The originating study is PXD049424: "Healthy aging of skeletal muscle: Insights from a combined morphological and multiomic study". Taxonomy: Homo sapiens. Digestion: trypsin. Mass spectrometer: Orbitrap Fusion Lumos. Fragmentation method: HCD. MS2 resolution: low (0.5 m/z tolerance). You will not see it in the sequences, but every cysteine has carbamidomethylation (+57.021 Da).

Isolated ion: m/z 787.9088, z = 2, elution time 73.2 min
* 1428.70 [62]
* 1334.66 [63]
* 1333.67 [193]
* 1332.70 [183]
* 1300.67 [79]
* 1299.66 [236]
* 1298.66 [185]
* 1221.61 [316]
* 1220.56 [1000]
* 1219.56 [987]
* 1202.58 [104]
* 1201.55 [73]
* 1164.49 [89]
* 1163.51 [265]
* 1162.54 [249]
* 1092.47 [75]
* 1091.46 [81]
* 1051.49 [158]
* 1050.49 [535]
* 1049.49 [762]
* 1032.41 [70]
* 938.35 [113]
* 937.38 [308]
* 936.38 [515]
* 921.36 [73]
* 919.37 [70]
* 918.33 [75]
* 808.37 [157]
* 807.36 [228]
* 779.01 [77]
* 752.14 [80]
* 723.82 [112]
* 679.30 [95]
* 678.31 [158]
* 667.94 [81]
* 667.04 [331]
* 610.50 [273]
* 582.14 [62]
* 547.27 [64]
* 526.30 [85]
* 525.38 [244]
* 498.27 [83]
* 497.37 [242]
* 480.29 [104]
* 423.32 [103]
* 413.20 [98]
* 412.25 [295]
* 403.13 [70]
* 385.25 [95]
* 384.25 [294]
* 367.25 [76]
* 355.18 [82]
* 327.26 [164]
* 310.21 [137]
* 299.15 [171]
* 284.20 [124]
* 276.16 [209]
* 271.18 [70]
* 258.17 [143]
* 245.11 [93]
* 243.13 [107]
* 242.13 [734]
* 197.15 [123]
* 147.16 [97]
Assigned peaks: no assignments
Call: unidentified
Neutral mass: 1573.803 Da